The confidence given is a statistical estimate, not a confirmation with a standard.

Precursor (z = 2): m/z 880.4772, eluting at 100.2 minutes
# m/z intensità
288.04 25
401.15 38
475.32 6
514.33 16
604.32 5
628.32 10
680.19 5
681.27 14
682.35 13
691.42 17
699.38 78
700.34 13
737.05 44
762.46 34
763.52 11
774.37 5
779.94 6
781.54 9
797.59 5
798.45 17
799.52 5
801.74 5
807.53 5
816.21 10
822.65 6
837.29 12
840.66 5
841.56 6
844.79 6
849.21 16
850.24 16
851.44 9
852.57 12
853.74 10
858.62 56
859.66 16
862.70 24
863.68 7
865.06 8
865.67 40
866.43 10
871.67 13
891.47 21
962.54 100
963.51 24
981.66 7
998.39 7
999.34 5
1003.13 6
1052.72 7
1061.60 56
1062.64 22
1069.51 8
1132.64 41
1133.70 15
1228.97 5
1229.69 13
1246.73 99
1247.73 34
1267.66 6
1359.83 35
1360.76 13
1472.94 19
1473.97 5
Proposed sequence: [Carbamidomethyl]-TELINAVAEASELSKK (70%) / TE[Carbamidomethyl]LINAVAEASELSKK (5%)
The doubt is over which residue is modified.
Measured neutral mass: 1758.940 Da
Explained peaks under the best match:
288.04	b2
401.15	b3
475.32	y4
514.33	b4
604.32	y5
628.32	b5
681.27	b6-18
691.42	y6
699.38	b6
700.34	b6 M+1
737.05	y14^2+
762.46	y7
763.52	y7 M+1
781.54	b7-17
798.45	b7
799.52	b7 M+1
801.74	y15^2+
807.53	b15^2+
841.56	a8
871.67	p-18^2+
891.47	y8
962.54	y9
963.51	y9 M+1
998.39	b9
999.34	b9 M+1
1061.60	y10
1062.64	y10 M+1
1069.51	b10
1132.64	y11
1133.70	y11 M+1
1229.69	y12-17
1246.73	y12
1247.73	y12 M+1
1267.66	b12-18
1359.83	y13
1360.76	y13 M+1
1472.94	y14
1473.97	y14 M+1

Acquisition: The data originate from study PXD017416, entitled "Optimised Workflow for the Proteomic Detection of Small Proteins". The biological source of the sample is Bacillus subtilis subsp. subtilis str. 168. The protein sample was treated with trypsin for digestion. The technique used to fragment the peptides was CID. MS2 resolution: low (0.5 m/z tolerance).